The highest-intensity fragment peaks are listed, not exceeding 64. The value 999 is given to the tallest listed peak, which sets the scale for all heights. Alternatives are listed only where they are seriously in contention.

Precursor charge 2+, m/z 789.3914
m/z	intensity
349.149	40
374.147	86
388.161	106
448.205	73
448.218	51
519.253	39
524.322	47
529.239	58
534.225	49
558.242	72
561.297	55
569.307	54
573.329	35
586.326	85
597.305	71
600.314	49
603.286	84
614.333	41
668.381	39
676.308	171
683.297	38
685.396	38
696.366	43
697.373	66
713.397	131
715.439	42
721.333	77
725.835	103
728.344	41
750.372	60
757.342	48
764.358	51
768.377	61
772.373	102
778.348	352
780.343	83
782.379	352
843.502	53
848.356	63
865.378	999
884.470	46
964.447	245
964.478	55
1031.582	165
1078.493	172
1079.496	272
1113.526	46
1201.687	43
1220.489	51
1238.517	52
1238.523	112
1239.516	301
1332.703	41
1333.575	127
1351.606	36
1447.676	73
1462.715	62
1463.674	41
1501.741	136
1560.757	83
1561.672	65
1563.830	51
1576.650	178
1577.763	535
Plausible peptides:
* LLLC[+57.0215]NVSGC[+57.0215]LTDGR (confident)
Modified residues: carbamidomethylation on C4 and carbamidomethylation on C9
Chemical formula: C64H112N20O22S2
Matched intensity: 43%
Observed mass: 1576.768 Da
Residues the ladder does not order: T11-R14
Marked peaks:
- y8, 865.378
- y7, 778.348
- y9, 964.447
- y10, 1078.493
- y12++, 676.308
- b6, 713.397
- y12-H2O, 1333.575
- y11, 1238.523
- int. LC[+57.0215]N, 388.161
- int. C[+57.0215]NV, 374.147
- y6, 721.333
- y13-NH3, 1447.676
- b5-NH3, 597.305
- y8-NH3, 848.356
- y5, 561.297
- y4, 448.218
- b10-NH3, 1113.526
- b6-NH3, 696.366
- b5, 614.333
- y12, 1351.606

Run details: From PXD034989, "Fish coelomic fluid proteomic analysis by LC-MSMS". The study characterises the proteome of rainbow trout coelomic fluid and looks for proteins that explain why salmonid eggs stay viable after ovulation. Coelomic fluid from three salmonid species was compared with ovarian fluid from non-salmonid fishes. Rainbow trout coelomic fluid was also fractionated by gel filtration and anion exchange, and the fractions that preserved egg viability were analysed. The proteins underwent trypsin digestion. Recorded on timsTOF Pro.